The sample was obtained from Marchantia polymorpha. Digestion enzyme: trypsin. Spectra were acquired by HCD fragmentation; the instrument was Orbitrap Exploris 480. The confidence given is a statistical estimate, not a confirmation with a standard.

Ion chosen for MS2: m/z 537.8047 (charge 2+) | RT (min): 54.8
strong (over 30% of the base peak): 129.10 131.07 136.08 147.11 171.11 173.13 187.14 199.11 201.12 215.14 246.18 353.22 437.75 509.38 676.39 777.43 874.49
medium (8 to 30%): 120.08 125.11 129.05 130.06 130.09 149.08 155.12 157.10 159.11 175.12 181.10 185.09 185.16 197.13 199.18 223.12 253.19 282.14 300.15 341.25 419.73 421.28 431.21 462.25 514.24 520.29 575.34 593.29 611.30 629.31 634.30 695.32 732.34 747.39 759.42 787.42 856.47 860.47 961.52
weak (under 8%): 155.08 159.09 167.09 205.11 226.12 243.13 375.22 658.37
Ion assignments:
ion	m/z
y1	147.11
y2	246.18
y3	375.22
y4	462.25
y5	575.34
y6	676.39
y7	777.43
y8	874.49
y8^2+	437.75
y9	961.52
b2	201.12
y1-H2O	129.10
y1-NH3	130.09
y7-H2O	759.42
y8-H2O	856.47
a2	173.13
internal SP-CO	157.10
internal PT-CO	171.11
internal PT-H2O	181.10
internal SP	185.09
internal TL-CO	187.14
internal TL-H2O	197.13
internal PT	199.11
internal TL	215.14
internal PTT-H2O	282.14
internal PTT	300.15
internal TLSE	431.21
internal PTTLSE	629.31
Potential peptides: {"LSPTTLSEVK": "99%"}
Monoisotopic mass: 1073.5968 Da
Error: -1.9 ppm
Matched intensity: 62%
Backbone bonds with an ion: 9 of 9
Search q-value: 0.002
From protein: RNA helicase (AXG93_223s1020, A0A176W7Y6)
Species: Marchantia polymorpha
Neutral mass: 1073.595 Da